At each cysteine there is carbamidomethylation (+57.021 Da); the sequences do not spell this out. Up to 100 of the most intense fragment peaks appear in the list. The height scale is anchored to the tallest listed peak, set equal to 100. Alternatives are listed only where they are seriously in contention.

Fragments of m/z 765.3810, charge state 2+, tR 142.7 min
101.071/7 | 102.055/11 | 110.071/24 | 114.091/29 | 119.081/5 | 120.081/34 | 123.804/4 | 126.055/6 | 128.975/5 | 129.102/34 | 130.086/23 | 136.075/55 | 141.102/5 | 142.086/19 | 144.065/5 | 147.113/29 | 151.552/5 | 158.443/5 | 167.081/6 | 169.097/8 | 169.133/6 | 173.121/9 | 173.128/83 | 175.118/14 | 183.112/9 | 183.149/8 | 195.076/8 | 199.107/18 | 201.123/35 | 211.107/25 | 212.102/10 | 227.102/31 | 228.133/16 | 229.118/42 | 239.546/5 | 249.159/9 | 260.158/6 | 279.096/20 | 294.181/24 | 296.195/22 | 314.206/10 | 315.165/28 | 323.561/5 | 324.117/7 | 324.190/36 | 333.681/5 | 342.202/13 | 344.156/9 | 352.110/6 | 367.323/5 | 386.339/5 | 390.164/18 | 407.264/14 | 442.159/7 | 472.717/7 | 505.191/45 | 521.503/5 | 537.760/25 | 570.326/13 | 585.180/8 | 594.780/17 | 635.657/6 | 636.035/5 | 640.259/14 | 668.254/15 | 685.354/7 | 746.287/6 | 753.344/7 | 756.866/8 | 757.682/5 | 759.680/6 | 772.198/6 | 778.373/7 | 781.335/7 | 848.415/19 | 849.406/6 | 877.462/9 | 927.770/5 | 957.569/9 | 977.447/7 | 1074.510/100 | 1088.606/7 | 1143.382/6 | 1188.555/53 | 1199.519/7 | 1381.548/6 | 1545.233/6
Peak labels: {"102.06": "imm(E)", "114.09": "a(1)", "120.08": "imm(F)", "129.10": "y(1)-H2O", "130.09": "y(1)-NH3", "136.08": "imm(Y)", "142.09": "b(1)", "147.11": "y(1)", "199.11": "int. PE-CO", "201.12": "a(2)", "211.11": "b(2)-H2O", "212.10": "int. NP", "227.10": "int. PE", "228.13": "int. IN", "229.12": "b(2)", "279.10": "int. YD", "294.18": "y(2)", "314.21": "a(3)", "315.17": "int. SIN", "324.19": "b(3)-H2O", "342.20": "b(3)", "390.16": "int. PEY", "407.26": "y(3)", "442.16": "int. YDY", "505.19": "int. PEYD", "537.76": "y(8)²⁺", "570.33": "y(4)", "594.78": "y(9)²⁺", "668.25": "int. PEYDY", "685.35": "y(5)", "756.87": "parent-NH3²⁺", "781.34": "int. PEYDYL", "848.42": "y(6)", "1074.51": "y(8)", "1188.56": "y(9)"}
Best match: [Acetyl]-VSINPEYDYLFK
How sure: 0.99
Other possibilities: none in contention
Modifications: acetylation on the N-terminus | Elemental formula: C73H104N14O22 | Monoisotopic mass: 1528.7450 Da | Precursor mass error: +1.6 ppm | Intensity explained: 66% | Cleavages seen: 10 of 11

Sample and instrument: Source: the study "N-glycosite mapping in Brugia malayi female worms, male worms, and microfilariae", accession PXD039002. The sample originates from Brugia malayi. Recorded for this sample: material: whole worms; time: adult male; treatment: PNGase F deglycosylation in 18O water; extract: total tryptic peptides (no enrichment). The protein sample was treated with trypsin for digestion. The instrument in this experiment was Q Exactive.